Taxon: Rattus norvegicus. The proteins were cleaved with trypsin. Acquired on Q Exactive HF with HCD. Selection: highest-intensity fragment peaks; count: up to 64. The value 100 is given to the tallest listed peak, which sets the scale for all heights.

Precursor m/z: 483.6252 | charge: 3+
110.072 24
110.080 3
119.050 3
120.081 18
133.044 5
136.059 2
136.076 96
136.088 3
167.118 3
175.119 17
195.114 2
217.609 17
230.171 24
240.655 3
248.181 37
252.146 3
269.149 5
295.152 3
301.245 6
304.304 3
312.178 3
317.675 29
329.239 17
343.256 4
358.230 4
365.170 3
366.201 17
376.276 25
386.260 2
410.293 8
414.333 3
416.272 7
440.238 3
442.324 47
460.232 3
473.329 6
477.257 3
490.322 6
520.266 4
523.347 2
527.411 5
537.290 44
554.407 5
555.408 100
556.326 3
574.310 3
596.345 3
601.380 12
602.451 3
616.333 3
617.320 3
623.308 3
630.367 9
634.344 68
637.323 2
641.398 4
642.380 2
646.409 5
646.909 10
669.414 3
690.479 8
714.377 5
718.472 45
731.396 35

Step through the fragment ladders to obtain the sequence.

The precursor ion (m/z 483.6252, charge 3+) has a neutral mass of 1447.854 Da.

The y ladder begins at 19.018 (water plus a proton) and is read from the C-terminus:
y1 175.119: +156.101 = R
y2 312.178: +137.059 = H
y3 440.238: +128.060 = Q
y4 537.290: +97.052 = P
y5 634.344: +97.054 = P
y6 731.396: +97.052 = P
Gap between the last y ion and the whole peptide (MH+): 717.47 = a gap consistent with K(+229.16) + M, after taking off the terminal +229.16

With a proton (1.007) as the starting point, the b ladder from the N-terminus reads:
b1 329.239: +328.232 = V with the terminal +229.16
b2 442.324: +113.085 = L/I
b3 555.408: +113.084 = L/I
b4 718.472: +163.064 = Y

Peptide match [+229.1629]-VLLYPPPQHR; calc. mass 1447.850 Da. Caveat: nothing in these steps tells L from I.

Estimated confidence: 99%
Ions assigned:
- 110.07: Imm-H
- 136.08: Imm-Y
- 167.12: internal PP-28
- 175.12: y1
- 195.11: internal PP
- 230.17: whole tag
- 269.15: y4^2+
- 295.15: y2-17
- 301.25: a1
- 312.18: y2
- 317.68: y5^2+
- 329.24: b1
- 366.20: y6^2+
- 414.33: a2
- 440.24: y3
- 442.32: b2
- 460.23: internal PPQH
- 520.27: y4-17
- 527.41: a3
- 537.29: y4
- 555.41: b3
- 617.32: y5-17
- 634.34: y5
- 690.48: a4
- 718.47: b4
- 731.40: y6